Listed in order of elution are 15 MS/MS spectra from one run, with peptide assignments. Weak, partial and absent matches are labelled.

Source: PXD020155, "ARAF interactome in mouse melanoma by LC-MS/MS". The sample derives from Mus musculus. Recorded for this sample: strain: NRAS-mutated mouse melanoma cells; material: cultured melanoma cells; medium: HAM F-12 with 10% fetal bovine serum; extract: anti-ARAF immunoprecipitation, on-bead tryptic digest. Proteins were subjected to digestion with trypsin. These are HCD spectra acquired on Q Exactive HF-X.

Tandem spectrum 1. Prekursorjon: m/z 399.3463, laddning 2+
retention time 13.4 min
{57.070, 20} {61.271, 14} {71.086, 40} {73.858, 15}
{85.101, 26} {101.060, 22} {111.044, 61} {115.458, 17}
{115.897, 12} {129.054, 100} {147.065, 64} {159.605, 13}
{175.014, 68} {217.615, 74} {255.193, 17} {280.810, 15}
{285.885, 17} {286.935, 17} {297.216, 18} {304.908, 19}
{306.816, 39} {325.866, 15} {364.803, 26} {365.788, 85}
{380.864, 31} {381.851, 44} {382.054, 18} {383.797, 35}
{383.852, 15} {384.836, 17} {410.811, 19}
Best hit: not identified
Neutral mass: 796.678 Da

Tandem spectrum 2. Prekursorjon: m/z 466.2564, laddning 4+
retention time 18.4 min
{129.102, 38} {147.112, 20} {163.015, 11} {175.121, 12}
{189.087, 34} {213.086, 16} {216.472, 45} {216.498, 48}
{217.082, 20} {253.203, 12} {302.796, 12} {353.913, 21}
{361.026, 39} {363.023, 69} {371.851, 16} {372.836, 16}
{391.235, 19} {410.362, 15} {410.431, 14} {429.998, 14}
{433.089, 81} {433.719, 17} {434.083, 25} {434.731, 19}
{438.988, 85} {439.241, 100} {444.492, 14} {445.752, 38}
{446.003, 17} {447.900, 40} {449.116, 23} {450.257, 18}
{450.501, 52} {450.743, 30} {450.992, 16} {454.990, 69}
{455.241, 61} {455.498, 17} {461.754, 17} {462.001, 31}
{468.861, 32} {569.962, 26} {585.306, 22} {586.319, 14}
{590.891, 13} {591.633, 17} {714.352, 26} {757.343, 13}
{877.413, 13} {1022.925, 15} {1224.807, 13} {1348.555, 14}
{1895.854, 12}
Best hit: unidentified
Neutral mass: 1860.996 Da

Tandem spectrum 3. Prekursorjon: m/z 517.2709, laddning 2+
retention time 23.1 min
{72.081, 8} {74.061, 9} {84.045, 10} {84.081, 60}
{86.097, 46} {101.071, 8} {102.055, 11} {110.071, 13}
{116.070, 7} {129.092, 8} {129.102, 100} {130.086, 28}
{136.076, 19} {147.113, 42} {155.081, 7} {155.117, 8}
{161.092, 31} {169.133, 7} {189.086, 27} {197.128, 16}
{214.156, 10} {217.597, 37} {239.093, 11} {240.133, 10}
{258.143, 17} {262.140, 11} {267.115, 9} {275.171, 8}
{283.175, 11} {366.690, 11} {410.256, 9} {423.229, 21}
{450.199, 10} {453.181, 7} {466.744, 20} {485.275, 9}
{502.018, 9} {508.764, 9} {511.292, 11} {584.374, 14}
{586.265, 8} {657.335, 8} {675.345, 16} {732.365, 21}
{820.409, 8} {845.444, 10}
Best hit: TSLGPKGMDK
Reliability: fairly confident
Chemical formula: C43H76N12O15S; Neutral mass: 1032.527 Da
Identified fragments: a1 74.061, Imm-K-NH3 84.081, Imm-L/I 86.097, y1-H2O 129.102, y1-NH3 130.086, y1 147.113, internal-GP 155.081, a2 161.092, b2 189.086, internal-SLG-H2O 240.133, internal-SLG 258.143, y2 262.140, internal-GPK 283.175, y7(2+) 366.690, y8(2+) 423.229, y4 450.199, y9(2+) 466.744, y6-H2O 657.335, y6 675.345, y7 732.365, y8 845.444

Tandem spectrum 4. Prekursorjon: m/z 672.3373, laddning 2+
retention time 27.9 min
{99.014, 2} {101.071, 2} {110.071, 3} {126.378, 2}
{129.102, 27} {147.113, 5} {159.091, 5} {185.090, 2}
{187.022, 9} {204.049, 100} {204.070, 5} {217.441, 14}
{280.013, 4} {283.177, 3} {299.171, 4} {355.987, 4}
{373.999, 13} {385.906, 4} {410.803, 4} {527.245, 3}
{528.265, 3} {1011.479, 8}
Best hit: unidentified
Neutral mass: 1342.660 Da

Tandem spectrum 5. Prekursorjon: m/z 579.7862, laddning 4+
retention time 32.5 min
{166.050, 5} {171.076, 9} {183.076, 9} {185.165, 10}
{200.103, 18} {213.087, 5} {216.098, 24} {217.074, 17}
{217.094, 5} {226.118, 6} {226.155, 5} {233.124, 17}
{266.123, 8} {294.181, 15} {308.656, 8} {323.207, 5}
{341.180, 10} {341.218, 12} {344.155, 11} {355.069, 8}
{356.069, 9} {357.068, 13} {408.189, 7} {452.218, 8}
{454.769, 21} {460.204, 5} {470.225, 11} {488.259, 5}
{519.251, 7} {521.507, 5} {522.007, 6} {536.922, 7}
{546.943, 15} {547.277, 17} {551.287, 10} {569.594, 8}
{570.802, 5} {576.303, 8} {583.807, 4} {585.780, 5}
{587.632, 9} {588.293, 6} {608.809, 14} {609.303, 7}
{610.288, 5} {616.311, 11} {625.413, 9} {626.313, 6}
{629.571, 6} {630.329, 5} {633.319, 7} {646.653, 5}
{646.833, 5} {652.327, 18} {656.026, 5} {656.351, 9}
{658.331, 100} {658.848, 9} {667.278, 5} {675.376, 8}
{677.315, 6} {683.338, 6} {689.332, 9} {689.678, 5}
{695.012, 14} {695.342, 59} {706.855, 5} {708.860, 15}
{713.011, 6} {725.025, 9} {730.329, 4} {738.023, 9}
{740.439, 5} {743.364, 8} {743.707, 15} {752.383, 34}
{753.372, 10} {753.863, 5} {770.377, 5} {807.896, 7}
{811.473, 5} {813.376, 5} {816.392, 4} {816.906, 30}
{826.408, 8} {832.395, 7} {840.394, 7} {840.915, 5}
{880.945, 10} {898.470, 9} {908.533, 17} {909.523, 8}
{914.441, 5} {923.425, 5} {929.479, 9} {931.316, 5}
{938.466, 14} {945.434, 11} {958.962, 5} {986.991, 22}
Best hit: SGAQPDKESTVDRLSEQGHFK
Reliability: confident
Chemical formula: C97H154N30O36; Neutral mass: 2315.116 Da
Identified fragments: b3 216.098, y2 294.181, internal-PDK 341.180, b4 344.155, y7-NH3(2+) 408.189, internal-DKES 460.204, internal-PDKE 470.225, y4 488.259, y9(2+) 551.287, y15(3+) 587.632, y10(2+) 608.809, b17(3+) 610.288, y5 616.311, y11(2+) 658.331, b13-H2O(2+) 677.315, y12(2+) 708.860, y13-H2O(2+) 743.364, y20(3+) 743.707, y13(2+) 752.383, y14-H2O(2+) 807.896, b8 813.376, y14(2+) 816.906, y7 832.395, y15(2+) 880.945, y16(2+) 938.466, y17(2+) 986.991

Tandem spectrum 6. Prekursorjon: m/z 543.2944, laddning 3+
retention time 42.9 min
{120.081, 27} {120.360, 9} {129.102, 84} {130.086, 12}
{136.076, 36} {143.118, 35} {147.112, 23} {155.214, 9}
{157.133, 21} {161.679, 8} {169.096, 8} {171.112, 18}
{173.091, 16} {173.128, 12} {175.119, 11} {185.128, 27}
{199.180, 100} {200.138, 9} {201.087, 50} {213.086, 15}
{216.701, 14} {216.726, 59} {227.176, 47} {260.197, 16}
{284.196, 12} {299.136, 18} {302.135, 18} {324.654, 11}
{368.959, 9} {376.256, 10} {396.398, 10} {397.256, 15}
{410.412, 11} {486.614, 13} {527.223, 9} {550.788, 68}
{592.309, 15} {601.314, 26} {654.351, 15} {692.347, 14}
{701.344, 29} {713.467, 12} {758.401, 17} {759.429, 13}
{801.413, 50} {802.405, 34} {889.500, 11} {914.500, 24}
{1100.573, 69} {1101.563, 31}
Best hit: ILAETPDSFEKHIK
Reliability: fairly confident
Chemical formula: C74H118N18O23; Neutral mass: 1626.861 Da
Identified fragments: Imm-F 120.081, y1-H2O 129.102, y1-NH3 130.086, y1 147.112, a2 199.180, b2 227.176, y2 260.197, internal-AET 302.135, y3 397.256, y9(2+) 550.788, y10-H2O(2+) 592.309, y10(2+) 601.314, y12-H2O(2+) 692.347, y9 1100.573

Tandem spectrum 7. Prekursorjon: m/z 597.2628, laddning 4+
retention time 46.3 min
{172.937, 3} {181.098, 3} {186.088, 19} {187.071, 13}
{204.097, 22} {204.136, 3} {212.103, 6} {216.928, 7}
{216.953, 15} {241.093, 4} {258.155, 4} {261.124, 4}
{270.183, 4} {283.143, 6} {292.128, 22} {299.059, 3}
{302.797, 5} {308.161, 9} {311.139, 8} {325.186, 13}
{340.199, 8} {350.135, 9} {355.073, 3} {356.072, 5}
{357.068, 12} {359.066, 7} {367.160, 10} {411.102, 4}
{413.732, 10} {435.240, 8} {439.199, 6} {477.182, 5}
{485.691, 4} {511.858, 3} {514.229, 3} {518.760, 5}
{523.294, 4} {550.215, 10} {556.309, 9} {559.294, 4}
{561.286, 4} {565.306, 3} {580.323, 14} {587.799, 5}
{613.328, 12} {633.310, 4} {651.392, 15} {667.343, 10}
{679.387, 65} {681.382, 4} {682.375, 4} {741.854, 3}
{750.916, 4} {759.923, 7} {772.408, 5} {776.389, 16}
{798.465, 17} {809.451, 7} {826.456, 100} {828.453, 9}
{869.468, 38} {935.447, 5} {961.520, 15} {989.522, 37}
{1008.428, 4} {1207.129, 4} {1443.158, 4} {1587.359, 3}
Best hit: unassigned
Neutral mass: 2385.022 Da

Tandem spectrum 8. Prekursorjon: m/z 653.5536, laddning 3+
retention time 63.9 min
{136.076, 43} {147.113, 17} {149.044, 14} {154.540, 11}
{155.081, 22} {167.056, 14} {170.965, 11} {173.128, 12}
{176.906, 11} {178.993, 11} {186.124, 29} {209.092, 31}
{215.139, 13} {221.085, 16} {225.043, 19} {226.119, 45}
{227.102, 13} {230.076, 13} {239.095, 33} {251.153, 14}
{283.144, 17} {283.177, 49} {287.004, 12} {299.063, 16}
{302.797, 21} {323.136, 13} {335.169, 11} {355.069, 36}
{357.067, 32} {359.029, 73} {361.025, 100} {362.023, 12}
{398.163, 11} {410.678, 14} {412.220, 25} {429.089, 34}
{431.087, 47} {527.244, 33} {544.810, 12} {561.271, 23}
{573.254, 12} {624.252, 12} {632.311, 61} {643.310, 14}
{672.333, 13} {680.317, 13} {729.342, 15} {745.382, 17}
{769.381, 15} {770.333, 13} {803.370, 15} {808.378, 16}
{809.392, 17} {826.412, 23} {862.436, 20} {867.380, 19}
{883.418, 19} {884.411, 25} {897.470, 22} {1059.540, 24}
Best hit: not identified
Neutral mass: 1957.639 Da

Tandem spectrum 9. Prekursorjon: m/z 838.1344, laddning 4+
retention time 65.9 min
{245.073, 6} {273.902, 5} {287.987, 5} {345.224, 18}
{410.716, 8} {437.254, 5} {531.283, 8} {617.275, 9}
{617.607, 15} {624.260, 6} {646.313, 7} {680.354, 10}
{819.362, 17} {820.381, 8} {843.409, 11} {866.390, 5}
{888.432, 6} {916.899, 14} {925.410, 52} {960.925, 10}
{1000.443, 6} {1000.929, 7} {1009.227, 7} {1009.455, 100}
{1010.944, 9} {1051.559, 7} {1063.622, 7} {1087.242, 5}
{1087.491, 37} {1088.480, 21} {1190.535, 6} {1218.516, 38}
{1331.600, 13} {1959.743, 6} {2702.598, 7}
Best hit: unidentified
Neutral mass: 3348.508 Da

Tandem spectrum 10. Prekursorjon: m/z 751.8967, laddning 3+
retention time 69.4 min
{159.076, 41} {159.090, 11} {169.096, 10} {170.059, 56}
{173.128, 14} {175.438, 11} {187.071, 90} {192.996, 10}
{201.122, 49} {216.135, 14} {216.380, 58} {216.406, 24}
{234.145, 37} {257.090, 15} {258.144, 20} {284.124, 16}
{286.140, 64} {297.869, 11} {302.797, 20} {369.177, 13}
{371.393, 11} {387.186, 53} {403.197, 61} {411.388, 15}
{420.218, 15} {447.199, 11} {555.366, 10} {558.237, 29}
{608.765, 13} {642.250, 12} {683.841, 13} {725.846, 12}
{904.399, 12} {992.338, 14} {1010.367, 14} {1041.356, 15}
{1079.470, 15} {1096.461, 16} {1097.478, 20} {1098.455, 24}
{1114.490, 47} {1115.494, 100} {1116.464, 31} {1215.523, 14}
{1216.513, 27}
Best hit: no peptide assigned
Neutral mass: 2252.668 Da

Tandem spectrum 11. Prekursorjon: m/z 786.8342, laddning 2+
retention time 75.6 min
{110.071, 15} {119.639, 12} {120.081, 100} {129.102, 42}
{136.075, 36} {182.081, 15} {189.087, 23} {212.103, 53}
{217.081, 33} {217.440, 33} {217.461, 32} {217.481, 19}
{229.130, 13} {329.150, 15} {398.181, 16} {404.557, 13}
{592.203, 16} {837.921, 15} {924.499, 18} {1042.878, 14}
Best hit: SEAPNWATQDSGFY
Reliability: tentative
Neutral mass: 1571.654 Da
Identified fragments: Imm-F 120.081, Imm-Y 136.075, y1 182.081, a2 189.087, internal-PN 212.103, b2 217.081, y2 329.150, internal-PNW 398.181

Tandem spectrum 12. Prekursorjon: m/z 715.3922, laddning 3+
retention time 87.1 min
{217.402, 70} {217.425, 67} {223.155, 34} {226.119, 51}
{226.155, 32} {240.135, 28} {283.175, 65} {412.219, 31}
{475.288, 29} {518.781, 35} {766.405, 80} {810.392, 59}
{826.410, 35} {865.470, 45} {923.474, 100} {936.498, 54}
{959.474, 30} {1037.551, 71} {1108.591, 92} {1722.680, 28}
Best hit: (-17.03)-QLKEAEQILATAVYQAKEK
Reliability: fairly confident
Chemical formula: C96H158N24O31; Neutral mass: 2143.155 Da
Identified fragments: y4 475.288, b9(2+) 518.781, y6 766.405, b7 810.392, y7 865.470, b8 923.474, y8 936.498, y9 1037.551, y10 1108.591

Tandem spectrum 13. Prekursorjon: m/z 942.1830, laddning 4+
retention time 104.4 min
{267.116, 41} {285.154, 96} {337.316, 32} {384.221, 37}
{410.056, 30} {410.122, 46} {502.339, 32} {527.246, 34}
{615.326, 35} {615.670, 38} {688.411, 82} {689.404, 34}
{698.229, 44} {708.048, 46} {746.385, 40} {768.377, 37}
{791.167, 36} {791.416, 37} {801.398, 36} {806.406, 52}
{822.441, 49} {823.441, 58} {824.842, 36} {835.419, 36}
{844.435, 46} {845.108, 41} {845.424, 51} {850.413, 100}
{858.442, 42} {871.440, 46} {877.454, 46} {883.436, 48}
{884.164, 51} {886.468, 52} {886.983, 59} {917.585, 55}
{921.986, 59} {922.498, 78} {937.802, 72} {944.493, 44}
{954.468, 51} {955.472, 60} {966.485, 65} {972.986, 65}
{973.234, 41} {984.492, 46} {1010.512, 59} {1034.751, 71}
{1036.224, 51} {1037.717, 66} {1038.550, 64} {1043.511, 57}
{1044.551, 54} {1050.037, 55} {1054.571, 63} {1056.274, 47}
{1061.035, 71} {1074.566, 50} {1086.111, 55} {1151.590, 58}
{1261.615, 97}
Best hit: none found
Neutral mass: 3764.703 Da

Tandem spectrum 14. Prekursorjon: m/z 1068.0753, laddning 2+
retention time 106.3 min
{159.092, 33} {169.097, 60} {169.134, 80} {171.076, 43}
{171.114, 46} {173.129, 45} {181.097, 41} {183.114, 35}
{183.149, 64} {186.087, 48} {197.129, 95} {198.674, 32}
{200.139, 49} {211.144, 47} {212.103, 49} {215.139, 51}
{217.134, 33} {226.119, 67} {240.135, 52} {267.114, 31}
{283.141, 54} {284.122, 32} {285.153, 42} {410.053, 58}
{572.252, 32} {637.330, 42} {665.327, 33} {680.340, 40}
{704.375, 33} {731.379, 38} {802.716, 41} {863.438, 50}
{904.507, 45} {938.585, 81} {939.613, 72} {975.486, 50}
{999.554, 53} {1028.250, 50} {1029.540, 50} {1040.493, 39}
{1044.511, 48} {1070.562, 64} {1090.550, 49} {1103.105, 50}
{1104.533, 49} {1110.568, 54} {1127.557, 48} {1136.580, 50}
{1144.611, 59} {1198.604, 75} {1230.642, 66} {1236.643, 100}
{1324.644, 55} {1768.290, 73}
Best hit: none found
Neutral mass: 2134.136 Da

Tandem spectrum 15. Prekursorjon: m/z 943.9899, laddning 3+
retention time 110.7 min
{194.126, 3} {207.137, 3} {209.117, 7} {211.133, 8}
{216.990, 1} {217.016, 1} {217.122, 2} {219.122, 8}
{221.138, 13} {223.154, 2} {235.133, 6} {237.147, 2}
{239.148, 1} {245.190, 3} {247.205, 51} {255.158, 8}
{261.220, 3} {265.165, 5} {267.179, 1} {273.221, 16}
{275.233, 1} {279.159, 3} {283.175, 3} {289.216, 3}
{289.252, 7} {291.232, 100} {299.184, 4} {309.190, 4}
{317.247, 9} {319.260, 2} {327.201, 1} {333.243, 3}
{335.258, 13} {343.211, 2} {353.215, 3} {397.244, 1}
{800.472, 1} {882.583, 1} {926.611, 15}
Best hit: unassigned
Neutral mass: 2828.948 Da